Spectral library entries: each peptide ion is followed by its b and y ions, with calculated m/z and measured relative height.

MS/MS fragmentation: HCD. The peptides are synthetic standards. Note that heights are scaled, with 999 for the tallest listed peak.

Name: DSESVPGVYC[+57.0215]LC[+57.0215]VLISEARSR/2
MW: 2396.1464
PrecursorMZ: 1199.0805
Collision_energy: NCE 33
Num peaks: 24
175.119 140 y1
203.066 100 b2
262.151 80 y2
332.109 100 b3
419.141 200 b4
489.289 210 y4
518.209 40 b5
618.332 20 y5
705.364 100 y6
732.377 40 y12^2
771.352 20 b8
813.908 60 y13^2
818.448 40 y7
863.442 40 y14^2
931.532 50 y8
940.479 709 y16^2
990.014 80 y17^2
1030.600 20 y9
1033.530 280 y18^2
1098.051 40 y19^2
1141.567 999 y20^2
1303.715 20 y11
1463.746 10 y12
1626.809 10 y13

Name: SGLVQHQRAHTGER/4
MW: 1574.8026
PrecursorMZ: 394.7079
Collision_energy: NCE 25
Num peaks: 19
145.061 120 b2
175.119 30 y1
231.619 20 y4^2
258.145 70 b3
361.183 50 y3
364.520 120 y9^3
407.206 120 y10^3
413.718 40 y7^2
440.229 759 y11^3
462.231 70 y4
477.747 140 y8^2
477.924 569 y12^3
496.931 999 y13^3
546.276 400 y9^2
557.797 10 b10^2
599.290 20 y5
610.306 350 y10^2
659.840 150 y11^2
670.327 20 y6

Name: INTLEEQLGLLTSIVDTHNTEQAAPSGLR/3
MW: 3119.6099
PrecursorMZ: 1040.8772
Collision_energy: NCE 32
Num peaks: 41
175.119 271 y1
228.134 619 b2
288.203 65 y2
329.182 890 b3
442.266 98 b4
529.309 869 y5
571.309 98 b5
600.346 315 y6
640.821 119 y12^2
671.383 163 y7
691.345 98 y13^2
700.351 76 b6
748.858 130 y14^2
798.392 206 y15^2
799.442 185 y8
828.410 174 b7
898.450 271 y17^2
928.485 185 y9
941.494 119 b8
948.974 423 y18^2
998.515 65 b9
1005.516 467 y19^2
1029.532 261 y10
1062.058 195 y20^2
1090.569 999 y21^2
1111.599 87 b10
1143.575 326 y11
1147.111 304 y22^2
1211.140 174 y23^2
1225.624 152 b22^2
1275.661 261 y24^2
1280.634 326 y12
1340.183 195 y25^2
1381.682 391 y13
1388.704 152 b26^2
1396.725 76 y26^2
1447.249 76 y27^2
1496.709 261 y14
1595.777 282 y15
1795.893 109 y17
1896.941 87 y18

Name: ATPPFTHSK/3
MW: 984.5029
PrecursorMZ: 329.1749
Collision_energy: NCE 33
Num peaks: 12
147.113 400 y1
173.092 759 b2
186.106 30 y3^2
234.145 619 y2
310.164 40 y5^2
358.690 609 y6^2
371.204 839 y3
407.216 90 y7^2
420.206 40 b8^2
472.251 759 y4
619.320 959 y5
716.373 999 y6

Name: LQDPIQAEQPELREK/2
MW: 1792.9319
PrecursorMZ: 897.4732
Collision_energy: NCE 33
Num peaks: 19
147.113 72 y1
242.150 422 b2
357.177 381 b3
432.257 155 y3
454.230 227 b4
545.341 288 y4
567.314 82 b5
719.388 834 y12^2
766.409 113 b7
771.436 999 y6
776.902 247 y13^2
895.452 82 b8
899.495 402 y7
1028.537 391 y8
1099.574 803 y9
1227.633 556 y10
1340.717 134 y11
1437.770 525 y12
1552.797 258 y13

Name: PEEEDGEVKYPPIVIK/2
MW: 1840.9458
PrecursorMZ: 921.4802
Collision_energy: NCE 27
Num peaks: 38
147.113 200 y1
227.103 240 b2
260.197 400 y2
356.145 200 b3
359.265 240 y3
472.349 20 y4
485.188 290 b4
569.402 110 y5
600.215 430 b5
621.876 60 y11^2
637.283 20 b11^2
657.236 50 b6
666.455 999 y6
679.390 60 y12^2
685.809 40 b12^2
742.351 230 b13^2
743.911 110 y13^2
786.279 350 b7
791.885 569 b14^2
808.432 350 y14^2
829.518 390 y7
848.427 260 b15^2
872.954 100 y15^2
885.347 380 b8
957.613 360 y8
1013.442 210 b9
1056.682 250 y9
1176.505 589 b10
1185.724 50 y10
1242.746 360 y11
1273.558 70 b11
1357.773 170 y12
1483.695 170 b13
1486.815 70 y13
1582.764 250 b14
1615.858 70 y14
1695.848 100 b15
1744.900 20 y15

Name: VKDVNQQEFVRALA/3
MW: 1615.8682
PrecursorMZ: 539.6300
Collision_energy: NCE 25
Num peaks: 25
203.139 180 y2
228.171 150 b2
278.658 60 b5^2
338.711 140 y6^2
342.687 300 b6^2
343.198 120 b3
406.717 210 b7^2
430.277 260 y4
442.266 160 b4
467.261 100 y8^2
471.238 220 b8^2
529.346 480 y5
531.291 350 y9^2
556.309 110 b5
672.357 190 b11^2
676.414 999 y6
684.367 120 b6
707.875 519 b12^2
759.407 140 y13^2
764.418 340 b13^2
805.457 679 y7
812.426 100 b7
933.515 140 y8
941.469 140 b8
1088.537 60 b9

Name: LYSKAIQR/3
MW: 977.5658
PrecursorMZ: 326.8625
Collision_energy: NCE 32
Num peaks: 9
175.119 250 y1
303.178 110 y2
308.200 70 y5^2
351.716 70 y6^2
416.262 270 y3
433.248 20 y7^2
487.299 999 y4
615.394 210 y5
702.426 300 y6

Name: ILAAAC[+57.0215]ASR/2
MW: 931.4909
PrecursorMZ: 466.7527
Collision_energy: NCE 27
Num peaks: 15
175.119 10 y1
227.175 380 b2
262.151 10 y2
282.632 20 y5^2
298.213 100 b3
318.150 20 y6^2
333.188 30 y3
353.669 30 y7^2
369.250 20 b4
410.211 40 y8^2
493.219 90 y4
564.256 180 y5
635.293 240 y6
706.330 999 y7
819.414 120 y8

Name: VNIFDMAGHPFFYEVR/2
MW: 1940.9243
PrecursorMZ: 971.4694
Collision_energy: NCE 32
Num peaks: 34
175.119 90 y1
214.119 519 b2
274.187 180 y2
327.203 180 b3
403.230 40 y3
474.271 10 b4
547.775 30 y8^2
566.293 70 y4
576.285 20 y9^2
589.298 70 b5
611.804 30 y10^2
677.324 80 y11^2
713.362 60 y5
720.339 20 b6
734.838 60 y12^2
791.376 30 b7
808.372 110 y13^2
848.397 30 b8
860.430 40 y6
864.914 110 y14^2
921.935 70 y15^2
957.483 999 y7
985.456 130 b9
1094.542 160 y8
1151.563 370 y9
1222.600 260 y10
1229.577 10 b11
1353.641 150 y11
1376.646 10 b12
1468.668 200 y12
1539.709 10 b13
1615.736 140 y13
1668.752 30 b14
1728.820 20 y14

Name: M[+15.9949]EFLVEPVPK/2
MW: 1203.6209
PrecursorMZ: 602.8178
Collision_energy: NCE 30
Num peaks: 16
147.113 110 y1
244.166 999 y2
277.085 490 b2
343.234 20 y3
424.154 589 b3
440.287 410 y4
537.238 120 b4
569.329 190 y5
636.306 70 b5
668.398 450 y6
765.349 50 b6
781.482 490 y7
862.401 20 b7
928.550 549 y8
961.470 20 b8
1057.593 80 y9

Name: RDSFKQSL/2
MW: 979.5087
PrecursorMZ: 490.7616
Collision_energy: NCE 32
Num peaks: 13
132.102 160 y1
219.134 280 y2
272.135 60 b2
317.669 40 b5^2
347.193 50 y3
359.167 70 b3
381.698 360 b6^2
425.214 290 b7^2
506.236 500 b4
634.331 999 b5
762.389 220 b6
824.415 20 y7
849.421 20 b7